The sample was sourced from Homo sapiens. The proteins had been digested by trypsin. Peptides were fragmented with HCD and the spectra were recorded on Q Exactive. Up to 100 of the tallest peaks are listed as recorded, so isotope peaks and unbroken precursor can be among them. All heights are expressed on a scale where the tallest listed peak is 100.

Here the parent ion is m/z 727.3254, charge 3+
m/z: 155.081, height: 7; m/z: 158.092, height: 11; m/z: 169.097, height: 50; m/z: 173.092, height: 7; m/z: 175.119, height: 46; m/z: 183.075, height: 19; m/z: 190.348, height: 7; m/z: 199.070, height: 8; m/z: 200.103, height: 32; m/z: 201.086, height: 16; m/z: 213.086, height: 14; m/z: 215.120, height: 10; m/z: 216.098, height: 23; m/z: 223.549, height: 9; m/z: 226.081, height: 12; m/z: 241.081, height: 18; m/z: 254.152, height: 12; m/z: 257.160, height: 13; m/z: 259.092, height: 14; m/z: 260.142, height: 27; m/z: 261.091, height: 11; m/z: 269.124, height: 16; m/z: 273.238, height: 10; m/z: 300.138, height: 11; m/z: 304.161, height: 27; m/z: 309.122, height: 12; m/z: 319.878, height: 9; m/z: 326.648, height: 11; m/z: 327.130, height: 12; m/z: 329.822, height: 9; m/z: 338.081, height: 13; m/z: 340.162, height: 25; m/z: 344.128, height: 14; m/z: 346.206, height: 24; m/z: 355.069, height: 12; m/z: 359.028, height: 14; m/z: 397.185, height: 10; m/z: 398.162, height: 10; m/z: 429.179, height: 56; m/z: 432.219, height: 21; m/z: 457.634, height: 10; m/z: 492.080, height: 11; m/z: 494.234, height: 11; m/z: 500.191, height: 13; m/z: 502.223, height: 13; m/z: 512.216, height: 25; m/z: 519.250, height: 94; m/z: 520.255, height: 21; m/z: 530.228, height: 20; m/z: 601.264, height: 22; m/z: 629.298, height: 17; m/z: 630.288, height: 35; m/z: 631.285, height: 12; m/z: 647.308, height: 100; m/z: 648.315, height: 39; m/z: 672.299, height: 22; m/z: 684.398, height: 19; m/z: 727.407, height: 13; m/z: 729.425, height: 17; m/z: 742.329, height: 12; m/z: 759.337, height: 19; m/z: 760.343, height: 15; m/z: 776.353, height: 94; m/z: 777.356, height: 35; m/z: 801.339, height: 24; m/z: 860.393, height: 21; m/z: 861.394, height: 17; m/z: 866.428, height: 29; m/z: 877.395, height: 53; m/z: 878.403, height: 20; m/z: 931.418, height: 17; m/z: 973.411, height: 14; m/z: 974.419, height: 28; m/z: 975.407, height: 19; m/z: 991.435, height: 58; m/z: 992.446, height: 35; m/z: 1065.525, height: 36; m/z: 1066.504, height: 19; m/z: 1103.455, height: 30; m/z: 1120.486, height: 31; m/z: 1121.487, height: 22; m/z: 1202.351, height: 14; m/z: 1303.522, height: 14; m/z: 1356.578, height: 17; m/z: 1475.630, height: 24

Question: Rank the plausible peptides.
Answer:
1) MKPAMETAAEENTEQSQER, near certain, 99%

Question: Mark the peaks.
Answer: 155.081 = internal TA-H2O, 158.092 = y1-NH3, 169.097 = internal PA, 173.092 = internal TA, 175.119 = y1, 183.075 = internal AE-H2O, 201.086 = internal AE, 216.098 = internal NT, 241.081 = internal EE-H2O, 259.092 = internal EE, 260.142 = b2, 261.091 = internal ME, 300.138 = internal PAM, 304.161 = y2, 340.162 = b3-NH3, 429.179 = internal PAME, 432.219 = y3, 502.223 = y4-NH3, 519.250 = y4, 520.255 = y4 isotope, 530.228 = internal PAMET, 601.264 = internal PAMETA, 629.298 = y5-H2O, 630.288 = y5-NH3, 647.308 = y5, 648.315 = y5 isotope, 776.353 = y6, 777.356 = y6 isotope, 860.393 = b8, 861.394 = b8 isotope, 877.395 = y7, 878.403 = y7 isotope, 974.419 = y8-NH3, 991.435 = y8, 992.446 = y8 isotope, 1103.455 = y9-NH3, 1120.486 = y9, 1121.487 = y9 isotope, 1303.522 = y11-NH3, 1475.630 = y13-NH3

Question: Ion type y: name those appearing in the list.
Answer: y1, y2, y3, y4, y5, y6, y7, y8 and y9.

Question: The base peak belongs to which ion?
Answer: m/z 647.308 is assigned as y5, that is, the last 5 residues (QSQER), charge 1+.